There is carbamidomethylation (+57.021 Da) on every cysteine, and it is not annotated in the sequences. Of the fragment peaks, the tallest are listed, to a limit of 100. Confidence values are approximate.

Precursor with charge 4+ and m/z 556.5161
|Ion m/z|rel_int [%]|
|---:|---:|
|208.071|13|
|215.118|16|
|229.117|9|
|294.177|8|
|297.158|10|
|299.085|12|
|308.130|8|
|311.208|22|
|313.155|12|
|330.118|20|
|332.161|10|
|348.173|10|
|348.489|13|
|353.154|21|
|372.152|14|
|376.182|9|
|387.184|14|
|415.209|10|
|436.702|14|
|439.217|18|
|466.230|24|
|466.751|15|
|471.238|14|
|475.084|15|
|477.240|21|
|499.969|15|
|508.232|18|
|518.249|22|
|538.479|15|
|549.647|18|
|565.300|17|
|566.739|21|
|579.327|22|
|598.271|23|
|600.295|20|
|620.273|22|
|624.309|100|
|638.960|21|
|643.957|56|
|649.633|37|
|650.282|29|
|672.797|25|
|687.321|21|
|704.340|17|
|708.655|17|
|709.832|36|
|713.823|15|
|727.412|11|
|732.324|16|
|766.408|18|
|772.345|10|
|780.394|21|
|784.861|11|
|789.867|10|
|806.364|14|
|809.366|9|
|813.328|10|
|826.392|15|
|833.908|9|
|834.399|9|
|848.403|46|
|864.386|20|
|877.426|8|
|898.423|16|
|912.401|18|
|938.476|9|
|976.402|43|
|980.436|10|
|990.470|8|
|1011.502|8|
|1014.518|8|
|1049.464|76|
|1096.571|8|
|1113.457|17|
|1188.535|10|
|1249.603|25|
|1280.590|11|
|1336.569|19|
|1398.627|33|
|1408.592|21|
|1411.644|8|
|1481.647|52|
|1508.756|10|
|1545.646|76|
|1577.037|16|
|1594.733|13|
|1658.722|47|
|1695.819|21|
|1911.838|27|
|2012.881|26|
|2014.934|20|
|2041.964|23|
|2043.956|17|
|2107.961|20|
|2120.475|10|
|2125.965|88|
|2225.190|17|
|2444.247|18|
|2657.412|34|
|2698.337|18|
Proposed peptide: VLTNHIHTGHHSSM[Oxidation]FWM[Oxidation]R 90%
Error: +4.1 ppm
Intensity explained: 20%
Cleavages seen: 8 of 17
Protein: Protein arginine N-methyltransferase 5 (Prmt5, Q8CIG8)
Residues: 137-154
Residues the ladder does not order: L2-H5, T8-H10, S12-M14, W16-R18
Identified fragments:
y3	508.232
b5	565.300
y17+++	708.655
b14++	784.861
y7-CH4SO	912.401
y7	976.402
y8-CH4SO	1049.464
y8	1113.457
y11	1408.592
y12-CH4SO	1481.647
y12	1545.646
y13-CH4SO	1594.733
y13	1658.722

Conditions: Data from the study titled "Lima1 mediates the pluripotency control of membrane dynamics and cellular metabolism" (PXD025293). The sample was prepared from Mus musculus. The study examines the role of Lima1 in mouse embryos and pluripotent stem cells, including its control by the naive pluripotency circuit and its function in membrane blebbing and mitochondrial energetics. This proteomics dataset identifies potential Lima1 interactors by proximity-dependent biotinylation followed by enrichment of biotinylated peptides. Sample conditions: treatment: proximity-dependent biotinylation of Lima1 interactors; extract: anti-biotin antibody enrichment of biotinylated peptides. Protease used: trypsin. Instrument = timsTOF Pro. These are deconvoluted peaks, so an ion of higher charge, the precursor included, can appear at its 1+ m/z.